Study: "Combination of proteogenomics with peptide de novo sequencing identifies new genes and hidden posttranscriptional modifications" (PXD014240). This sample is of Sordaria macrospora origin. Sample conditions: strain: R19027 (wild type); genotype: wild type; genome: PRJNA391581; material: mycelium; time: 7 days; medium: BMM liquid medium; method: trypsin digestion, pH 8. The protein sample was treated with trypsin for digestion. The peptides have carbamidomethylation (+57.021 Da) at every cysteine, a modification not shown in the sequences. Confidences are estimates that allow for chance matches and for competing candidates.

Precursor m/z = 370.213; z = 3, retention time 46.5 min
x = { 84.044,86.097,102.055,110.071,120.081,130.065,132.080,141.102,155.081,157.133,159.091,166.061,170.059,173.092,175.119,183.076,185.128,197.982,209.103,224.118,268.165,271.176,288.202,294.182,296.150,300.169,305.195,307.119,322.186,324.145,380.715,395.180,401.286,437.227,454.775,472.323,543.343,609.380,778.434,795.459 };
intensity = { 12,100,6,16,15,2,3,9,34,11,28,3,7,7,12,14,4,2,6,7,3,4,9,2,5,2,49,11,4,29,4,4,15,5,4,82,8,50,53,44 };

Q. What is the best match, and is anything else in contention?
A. EAIWHAIIR
Estimated confidence: almost certain, 99%

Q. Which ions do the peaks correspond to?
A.
84.04 imm E-H2O
86.10 imm L/I
102.06 a1
110.07 imm H
157.13 AI-CO internal
159.09 imm W
173.09 a2
175.12 y1
183.08 b2-H2O
185.13 AI internal
209.10 HA internal
271.18 y2-NH3
288.20 y2
296.15 WH-CO internal
300.17 IW internal
305.20 y5^2
322.19 HAI internal
324.15 WH internal
395.18 WHA internal
401.29 y3
437.23 IWH internal
454.78 y7^2
472.32 y4
609.38 y5
778.43 y6-NH3
795.46 y6

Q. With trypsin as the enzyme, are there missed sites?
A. The peptide contains none.